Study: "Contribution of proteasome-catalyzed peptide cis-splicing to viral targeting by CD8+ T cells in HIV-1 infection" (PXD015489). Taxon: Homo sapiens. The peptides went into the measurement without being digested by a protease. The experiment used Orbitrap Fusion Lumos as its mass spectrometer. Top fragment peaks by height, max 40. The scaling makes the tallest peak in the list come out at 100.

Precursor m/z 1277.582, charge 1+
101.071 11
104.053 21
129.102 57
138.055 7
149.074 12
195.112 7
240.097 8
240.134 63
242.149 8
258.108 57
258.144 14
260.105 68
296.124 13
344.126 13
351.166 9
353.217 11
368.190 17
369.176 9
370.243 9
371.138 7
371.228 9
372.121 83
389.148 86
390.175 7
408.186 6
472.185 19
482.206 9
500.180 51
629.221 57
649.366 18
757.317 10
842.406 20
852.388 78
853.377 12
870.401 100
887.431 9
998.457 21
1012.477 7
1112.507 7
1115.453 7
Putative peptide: [-17.0265]-QEMQEKLQNF (99%)
Modified residues: cyclisation to pyroglutamate on the N-terminus; Calculated monoisotopic mass: 1276.5758 Da; Intensity explained: 84%; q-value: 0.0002; Taxon: Homo sapiens; Residues the ladder does not order: Q1-M3
Annotated peaks:
immonium Q	101.071
immonium M	104.053
int QE-H2O	240.097
int EK-H2O	240.134
int LQ	242.149
int QE	258.108
int EK	258.144
int MQ	260.105
a3	344.126
int EKL-H2O	353.217
int KLQ	370.243
int EMQ-H2O	371.138
int EKL	371.228
b3	372.121
int EMQ	389.148
y3-H2O	390.175
y3	408.186
a4	472.185
b4	500.180
b5	629.221
y5	649.366
b6	757.317
a7	842.406
b7-H2O	852.388
b7-NH3	853.377
b7	870.401
b8	998.457
b9	1112.507